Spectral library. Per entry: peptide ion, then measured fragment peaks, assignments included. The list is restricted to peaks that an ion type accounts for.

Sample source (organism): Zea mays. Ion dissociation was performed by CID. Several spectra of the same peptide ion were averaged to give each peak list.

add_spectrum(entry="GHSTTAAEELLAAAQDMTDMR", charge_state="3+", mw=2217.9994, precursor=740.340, productMz=[896.351, 967.383, 555.767, 591.286, 884.363, 997.446, 1038.418, 768.291, 755.322, 499.225, 1109.454, 499.733, 626.806, 1110.535, 522.223, 662.323, 546.762, 626.280, 611.767, 653.263, 950.350, 448.674, 1181.557, 617.799, 878.333, 1092.429], rel=[100, 92, 83, 69, 68, 63, 58, 57, 44, 38, 37, 33, 33, 26, 25, 24, 21, 18, 16, 16, 13, 12, 10, 10, 8, 8], ann=["y7+", "y8+", "b11++", "b12++", "b9+", "b10+", "y9+", "y6+", "b8+", "b10++", "y10+", "b10++ iso1", "b13++", "b11+", "y4+", "b14++", "b11-H2O++", "b7+", "y11++", "y5+", "y8-NH3+", "y7++", "b12+", "b13-H2O++", "y7-H2O+", "y10-NH3+"])
Confidence: 0.99

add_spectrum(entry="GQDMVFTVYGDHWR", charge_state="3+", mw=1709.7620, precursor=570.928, productMz=[833.358, 670.295, 932.427, 590.771, 1033.472, 1180.537, 763.339, 640.306, 498.250, 301.108, 705.823, 247.070, 517.240, 346.138, 219.076, 613.277, 417.180, 466.714, 284.083, 631.298, 816.333, 582.266], rel=[100, 63, 39, 37, 36, 27, 22, 21, 19, 18, 16, 16, 15, 12, 12, 12, 11, 11, 10, 9, 9, 7], ann=["y6+", "y5+", "y7+", "y9++", "y8+", "y9+", "y12++", "y10++", "y3+", "b3+", "y11++", "DM internal", "y8++", "DMV internal", "DM-CO internal", "y4+", "y6++", "y7++", "b3-NH3+", "y10-H2O++", "y6-NH3+", "y9-NH3++"])
Confidence: 0.99